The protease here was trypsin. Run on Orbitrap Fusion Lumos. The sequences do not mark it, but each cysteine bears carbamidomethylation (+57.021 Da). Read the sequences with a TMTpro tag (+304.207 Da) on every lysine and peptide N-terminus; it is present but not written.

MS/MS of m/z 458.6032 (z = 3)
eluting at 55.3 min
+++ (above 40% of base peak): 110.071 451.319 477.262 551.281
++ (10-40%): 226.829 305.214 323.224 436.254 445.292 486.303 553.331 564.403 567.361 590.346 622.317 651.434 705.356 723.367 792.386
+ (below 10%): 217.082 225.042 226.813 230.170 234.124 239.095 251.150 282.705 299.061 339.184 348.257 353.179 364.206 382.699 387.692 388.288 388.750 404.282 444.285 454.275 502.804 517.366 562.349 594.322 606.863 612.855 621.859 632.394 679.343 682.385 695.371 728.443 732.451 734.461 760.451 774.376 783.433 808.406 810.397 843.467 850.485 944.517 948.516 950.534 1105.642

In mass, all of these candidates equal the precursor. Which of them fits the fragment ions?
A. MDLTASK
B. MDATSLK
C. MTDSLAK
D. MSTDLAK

It's B: MDATSLK. Counting the matched b and y ions gives 3 for A, 9 for B, 2 for C and 2 for D.

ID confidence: very strong
Ions assigned: 282.705 (y2²⁺), 305.214 (intact tag), 436.254 (b1), 451.319 (y1), 551.281 (b2), 564.403 (y2), 594.322 (a3), 622.317 (b3), 651.434 (y3), 695.371 (a4), 705.356 (b4-H2O), 723.367 (b4), 792.386 (b5-H2O), 810.397 (b5)